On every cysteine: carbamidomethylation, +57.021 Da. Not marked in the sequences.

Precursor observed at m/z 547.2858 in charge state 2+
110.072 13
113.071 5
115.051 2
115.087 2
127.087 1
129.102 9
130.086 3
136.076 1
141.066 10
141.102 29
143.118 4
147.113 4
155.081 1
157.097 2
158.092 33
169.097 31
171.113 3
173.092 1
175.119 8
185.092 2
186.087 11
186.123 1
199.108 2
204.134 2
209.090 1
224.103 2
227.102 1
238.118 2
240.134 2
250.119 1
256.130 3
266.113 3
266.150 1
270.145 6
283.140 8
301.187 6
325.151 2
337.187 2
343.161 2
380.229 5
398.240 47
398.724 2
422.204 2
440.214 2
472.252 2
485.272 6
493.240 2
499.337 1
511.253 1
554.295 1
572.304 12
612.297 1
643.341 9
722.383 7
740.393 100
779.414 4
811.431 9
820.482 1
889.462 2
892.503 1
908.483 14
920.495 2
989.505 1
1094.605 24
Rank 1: NAPAPASSPPGK (prob. 0.99)
Mods: none
Molecular formula: C47H76N14O16
Monoisotopic mass: 1092.5564 Da
Intensity explained: 77%
Taxon: Spodoptera frugiperda
Precursor neutral mass: 1092.557 Da
Stretches of unproven order: N1-A2
Marked peaks:
127.087,int. PG-CO
129.102,y1-H2O
130.086,y1-NH3
141.102,int. AP-CO
147.113,y1
155.081,int. PG
157.097,int. SP-CO
158.092,a2
169.097,int. AP
185.092,int. SP
186.087,b2
186.123,y2-H2O
204.134,y2
238.118,int. PAS-H2O
240.134,int. APA
256.130,int. PAS
266.113,b3-NH3
266.150,int. PAP
283.140,b3
301.187,y3
337.187,int. APAP
343.161,int. PASS
380.229,y4-H2O
398.240,y4
440.214,int. PASSP
485.272,y5
511.253,int. PAPASS
554.295,y6-H2O
572.304,y6
643.341,y7
722.383,y8-H2O
740.393,y8
811.431,y9
908.483,y10

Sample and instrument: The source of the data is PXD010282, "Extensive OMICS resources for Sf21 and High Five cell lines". Species listed for the study: Spodoptera frugiperda and Trichoplusia ni. Sample conditions: strain: Sf21; material: cells; extract: tryptic peptides, high pH reversed-phase prefractionated; method: MaxQuant Andromeda peak list, HCD FTMS. Digestion was done with trypsin. Fragment peaks have been charge-reduced to 1+ wherever their charge could be determined.